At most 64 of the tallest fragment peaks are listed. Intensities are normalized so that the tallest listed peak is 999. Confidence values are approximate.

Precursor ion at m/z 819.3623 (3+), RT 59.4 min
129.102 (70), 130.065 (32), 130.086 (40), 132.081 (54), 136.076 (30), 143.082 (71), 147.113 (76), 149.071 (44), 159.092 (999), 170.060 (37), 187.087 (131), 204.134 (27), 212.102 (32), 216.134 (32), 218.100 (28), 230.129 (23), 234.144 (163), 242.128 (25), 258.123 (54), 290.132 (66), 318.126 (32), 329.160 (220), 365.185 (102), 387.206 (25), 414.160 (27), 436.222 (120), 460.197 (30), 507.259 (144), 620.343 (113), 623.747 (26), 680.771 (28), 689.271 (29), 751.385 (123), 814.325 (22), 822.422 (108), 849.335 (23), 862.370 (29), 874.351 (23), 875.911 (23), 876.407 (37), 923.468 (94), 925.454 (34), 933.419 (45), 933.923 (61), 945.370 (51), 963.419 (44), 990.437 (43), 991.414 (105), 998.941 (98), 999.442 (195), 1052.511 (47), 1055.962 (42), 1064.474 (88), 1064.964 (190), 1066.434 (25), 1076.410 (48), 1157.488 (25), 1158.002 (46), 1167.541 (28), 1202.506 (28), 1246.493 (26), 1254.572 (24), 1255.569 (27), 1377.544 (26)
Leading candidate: AAWMMDREPNSDETAMLAAMSK, 0.99
PTMs: none; Chemical formula: C101H162N28O35S4; Precursor mass error: +0.4 ppm; Matched intensity: 76%; Backbone bonds with an ion: 19 of 21; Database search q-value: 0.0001; Precursor neutral mass: 2455.065 Da
Labelled peaks:
159.092,imm(W)
329.160,b3
999.442,y18²⁺ isotope
234.144,y2
507.259,y5
751.385,y7
436.222,y4
620.343,y6
822.422,y8
991.414,b8
365.185,y3
998.941,y18²⁺
923.468,y9
147.113,y1
143.082,b2
129.102,y1-H2O
290.132,internal WM-CO
933.923,y17²⁺ isotope
258.123,internal AW
1052.511,y10
933.419,y17²⁺
963.419,a8
990.437,y18-NH3²⁺
130.086,y1-NH3
876.407,y16²⁺ isotope
212.102,internal PN
318.126,internal WM
216.134,y2-H2O
460.197,b4
862.370,b7
1167.541,y11
1202.506,b10
414.160,internal PNSD
1255.569,y12 isotope
387.206,internal AMLA
1254.572,y12
875.911,y16²⁺
230.129,internal AW-CO

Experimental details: Sample details: organism: Metallosphaera javensis; material: whole cells; treatment: none (host monoculture). Proteolysis: trypsin. Measured on Orbitrap Exploris 480 (HCD).